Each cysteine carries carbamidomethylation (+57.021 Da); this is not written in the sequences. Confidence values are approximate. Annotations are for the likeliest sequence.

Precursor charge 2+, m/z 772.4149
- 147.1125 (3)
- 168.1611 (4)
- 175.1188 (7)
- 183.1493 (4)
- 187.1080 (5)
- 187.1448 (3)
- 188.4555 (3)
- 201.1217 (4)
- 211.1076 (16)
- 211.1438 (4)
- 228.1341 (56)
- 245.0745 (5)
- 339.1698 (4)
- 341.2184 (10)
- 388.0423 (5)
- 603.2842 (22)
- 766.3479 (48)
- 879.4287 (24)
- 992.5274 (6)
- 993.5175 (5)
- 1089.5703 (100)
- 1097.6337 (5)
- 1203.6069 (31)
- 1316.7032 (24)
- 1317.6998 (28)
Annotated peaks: 1089.5703 y10, 228.1341 b2, 766.3479 y7, 1203.6069 y11, 1317.6998 y12+i, 879.4287 y8, 1316.7032 y12, 603.2842 y6, 211.1076 b2-NH3, 341.2184 b3, 175.1188 y1, 211.1438 internal PL, 183.1493 internal PL-CO
Call: VQLNPLIYGGGQER - 99%
Chemical formula: C68H110N20O21
Calculated mass: 1542.8154 Da
Error: -0.1 ppm
Protein: cysteine desulfurase (B9G79_12780, A0A1Z3NA99)
Position in protein: 241-254
Precursor neutral mass: 1542.815 Da
Order not shown by the fragments: V1-Q2, P5-L6, G9-E13

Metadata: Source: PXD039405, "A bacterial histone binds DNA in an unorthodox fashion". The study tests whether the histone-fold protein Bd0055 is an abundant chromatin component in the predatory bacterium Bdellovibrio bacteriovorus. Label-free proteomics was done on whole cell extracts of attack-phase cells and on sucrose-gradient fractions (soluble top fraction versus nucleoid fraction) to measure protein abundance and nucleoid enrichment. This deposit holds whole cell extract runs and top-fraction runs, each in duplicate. Experimental condition: organism: Bdellovibrio bacteriovorus; material: cells; extract: whole cell extract; method: Q Exactive, HCD, 120 min gradient. Proteolysis: trypsin. The data were collected using HCD fragmentation.